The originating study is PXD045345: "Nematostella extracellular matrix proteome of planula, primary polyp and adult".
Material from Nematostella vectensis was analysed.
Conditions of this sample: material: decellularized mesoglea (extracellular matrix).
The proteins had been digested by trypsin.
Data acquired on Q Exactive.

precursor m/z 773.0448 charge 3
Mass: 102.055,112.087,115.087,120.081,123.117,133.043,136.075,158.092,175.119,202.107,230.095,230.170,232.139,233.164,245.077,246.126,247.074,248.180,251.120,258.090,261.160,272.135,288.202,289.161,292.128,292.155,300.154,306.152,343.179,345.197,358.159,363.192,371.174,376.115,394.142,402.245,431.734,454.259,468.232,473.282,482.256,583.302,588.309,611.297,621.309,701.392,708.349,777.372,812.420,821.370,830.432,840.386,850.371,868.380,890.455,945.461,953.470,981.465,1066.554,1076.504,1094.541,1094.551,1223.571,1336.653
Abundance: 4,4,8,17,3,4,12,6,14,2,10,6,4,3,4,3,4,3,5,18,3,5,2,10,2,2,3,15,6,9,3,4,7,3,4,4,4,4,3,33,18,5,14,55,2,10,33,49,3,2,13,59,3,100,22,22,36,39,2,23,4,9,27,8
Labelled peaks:
E immonium 102.06
R-NH3 immonium 112.09
F immonium 120.08
C(cam) immonium 133.04
y_1-NH3 158.09
y_1 175.12
int. PC(+57.02)-CO 230.10
tag ion 230.17
y_2 232.14
int. IF-CO 233.16
int. DE 245.08
int. MD 247.07
int. PC(+57.02) 258.09
int. IF 261.16
y_3-NH3 272.14
y_3 289.16
int. IDA 300.15
b_3^2 306.15
b_1 345.20
int. DEI 358.16
int. PC(+57.02)I 371.17
int. MDE 376.12
int. FMD 394.14
y_4 402.25
a_2 454.26
y_5 473.28
b_2 482.26
a_3 583.30
y_6 588.31
b_3 611.30
b_8^2 621.31
y_7 701.39
b_4 708.35
y_8-H2O 812.42
y_8 830.43
a_5 840.39
b_5-H2O 850.37
b_5 868.38
y_9 945.46
a_6 953.47
b_6 981.47
a_7 1066.55
y_10 1076.50
b_7 1094.55
y_11 1223.57
y_12 1336.65
Peptide candidates:
  (+229.16)-DHEPC(+57.02)IIFMDEIDAIGGR | 99%
Modified residues: a TMT 6/10/11-plex tag on the N-terminus and carbamidomethylation on C5
Elemental formula: C97[13C]4H158N25[15N]O32S2
Error: +1.9 ppm
Intensity explained: 83%
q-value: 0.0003
From protein: AAA+ ATPase domain-containing protein (NEMVEDRAFT_v1g215693, A7SQ60)
Position in protein: 226-243
Observed mass: 2316.113 Da